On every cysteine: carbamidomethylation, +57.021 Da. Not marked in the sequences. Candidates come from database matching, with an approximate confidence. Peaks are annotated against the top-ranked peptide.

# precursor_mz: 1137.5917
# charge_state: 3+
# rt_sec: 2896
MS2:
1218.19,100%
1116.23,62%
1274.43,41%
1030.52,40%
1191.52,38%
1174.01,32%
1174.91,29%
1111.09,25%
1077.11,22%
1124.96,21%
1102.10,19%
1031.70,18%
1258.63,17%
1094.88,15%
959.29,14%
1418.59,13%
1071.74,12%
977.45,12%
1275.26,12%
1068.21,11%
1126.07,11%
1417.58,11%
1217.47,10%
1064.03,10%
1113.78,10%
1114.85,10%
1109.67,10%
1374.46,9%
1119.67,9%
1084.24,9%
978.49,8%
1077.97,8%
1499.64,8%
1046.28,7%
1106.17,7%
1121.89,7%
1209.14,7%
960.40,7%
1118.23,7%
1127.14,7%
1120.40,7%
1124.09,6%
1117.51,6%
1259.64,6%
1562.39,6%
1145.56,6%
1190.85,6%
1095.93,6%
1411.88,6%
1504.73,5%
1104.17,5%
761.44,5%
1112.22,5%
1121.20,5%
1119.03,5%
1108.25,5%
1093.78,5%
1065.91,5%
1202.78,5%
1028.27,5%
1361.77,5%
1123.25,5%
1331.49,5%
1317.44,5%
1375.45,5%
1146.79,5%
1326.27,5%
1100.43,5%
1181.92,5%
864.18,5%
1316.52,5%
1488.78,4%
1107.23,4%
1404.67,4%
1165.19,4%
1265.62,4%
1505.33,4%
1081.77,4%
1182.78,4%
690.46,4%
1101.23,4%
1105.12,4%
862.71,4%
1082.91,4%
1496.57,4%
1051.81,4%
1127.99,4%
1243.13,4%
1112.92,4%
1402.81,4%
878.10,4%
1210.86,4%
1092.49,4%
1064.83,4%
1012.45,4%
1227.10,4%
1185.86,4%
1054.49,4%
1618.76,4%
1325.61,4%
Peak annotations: 690.46: y6+, 761.44: y7+, 959.29: y18++, 977.45: b9+, 978.49: b9+ M+1, 1030.52: y10+, 1031.70: y10+ M+1, 1068.21: b20-H2O++, 1071.74: y30+++, 1077.11: b20++, 1145.56: y11+, 1174.01: y22++, 1191.52: b22++, 1217.47: y23++, 1258.63: y12+, 1259.64: y12+ M+1, 1274.43: y24++, 1374.46: y26++, 1417.58: y27++
Best hit: VVSQYSSLLSPM[Oxidation]SVNAVM[Oxidation]KVIDPATATSVDLR, 99%
PTMs: oxidation on M12 and oxidation on M18 | Calculated monoisotopic mass: 3409.7473 Da | Bonds covered: 12 of 31 | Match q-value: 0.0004 | Species: Mus musculus | Measured neutral mass: 3409.753 Da | Order taken from the database: S3-Y5, S7-L8, P11-V14, N15-V20, P23-T25, T27-R32

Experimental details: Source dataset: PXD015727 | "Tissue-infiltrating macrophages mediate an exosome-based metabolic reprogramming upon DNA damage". Source species: Mus musculus. Conditions of this sample: run type: fraction series; material: bone marrow-derived macrophage conditioned medium; medium: serum-free medium; time: 24 hours culture; extract: SDS-PAGE gel slices, in-gel trypsin digest. Digestion: trypsin. Note that the instrument was LTQ Orbitrap. Fragments were measured at unit resolution, so match them within 0.5 m/z.